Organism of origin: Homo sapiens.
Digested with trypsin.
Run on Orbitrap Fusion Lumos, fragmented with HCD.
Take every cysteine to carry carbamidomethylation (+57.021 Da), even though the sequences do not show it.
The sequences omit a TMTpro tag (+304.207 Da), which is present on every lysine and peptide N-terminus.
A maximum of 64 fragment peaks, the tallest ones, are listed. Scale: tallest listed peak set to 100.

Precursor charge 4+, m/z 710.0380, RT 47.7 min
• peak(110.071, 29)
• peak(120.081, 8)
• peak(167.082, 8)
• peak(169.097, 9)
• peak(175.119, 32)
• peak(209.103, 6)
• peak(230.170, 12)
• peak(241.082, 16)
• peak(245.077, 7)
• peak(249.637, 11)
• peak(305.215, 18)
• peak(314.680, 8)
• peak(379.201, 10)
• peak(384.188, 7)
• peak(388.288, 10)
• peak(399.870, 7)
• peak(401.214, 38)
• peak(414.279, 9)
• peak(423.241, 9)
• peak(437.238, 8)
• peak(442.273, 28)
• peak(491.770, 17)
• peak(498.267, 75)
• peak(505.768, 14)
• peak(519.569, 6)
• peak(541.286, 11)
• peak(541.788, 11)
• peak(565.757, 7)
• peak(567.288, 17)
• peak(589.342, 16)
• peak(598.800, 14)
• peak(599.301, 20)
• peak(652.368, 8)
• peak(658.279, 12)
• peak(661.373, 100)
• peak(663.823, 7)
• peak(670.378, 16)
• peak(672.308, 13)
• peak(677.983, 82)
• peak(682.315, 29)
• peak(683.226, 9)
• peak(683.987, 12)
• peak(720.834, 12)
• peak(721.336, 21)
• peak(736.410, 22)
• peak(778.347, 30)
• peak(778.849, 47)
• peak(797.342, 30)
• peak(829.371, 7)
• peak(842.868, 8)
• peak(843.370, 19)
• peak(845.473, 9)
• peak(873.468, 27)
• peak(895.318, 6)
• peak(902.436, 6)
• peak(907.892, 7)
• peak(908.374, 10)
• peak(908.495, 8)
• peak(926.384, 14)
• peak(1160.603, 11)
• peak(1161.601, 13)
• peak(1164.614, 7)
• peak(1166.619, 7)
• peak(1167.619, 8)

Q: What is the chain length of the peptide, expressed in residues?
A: Its length is 20 residues.

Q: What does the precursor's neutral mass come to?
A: Using (m/z − 1.00728) × 4, the mass is 2836.123 Da.

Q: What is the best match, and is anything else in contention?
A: HFFHHADEDDEEEDDS[+79.9663]PPER (high)

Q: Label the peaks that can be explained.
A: 498.267 (y4); 778.849 (b10++ 13C); 401.214 (y3); 175.119 (y1); 797.342 (y7-H3PO4); 778.347 (b10++); 682.315 (y6-H3PO4); 110.071 (immonium H); 442.273 (b1); 873.468 (b4); 736.410 (b3); 721.336 (b9++ 13C); 599.301 (b7++ 13C); 305.215 (cleaved tag); 567.288 (y5-H3PO4); 589.342 (b2); 926.384 (y8-H3PO4); 505.768 (b5++); 598.800 (b7++); 720.834 (b9++); 541.788 (b6++ 13C); 541.286 (b6++); 249.637 (y4++); 845.473 (a4); 414.279 (a1); 120.081 (immonium F); 842.868 (b11++); 437.238 (b4++); 245.077 (internal DE); 384.188 (y3-NH3); 209.103 (internal HA); 895.318 (y7)

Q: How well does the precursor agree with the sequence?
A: Using the theoretical m/z of 710.0375, one obtains an error of +0.6 ppm.

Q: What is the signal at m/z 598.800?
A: The peak at m/z 598.800 is b7++: the first 7 residues (HFFHHAD), charge 2+.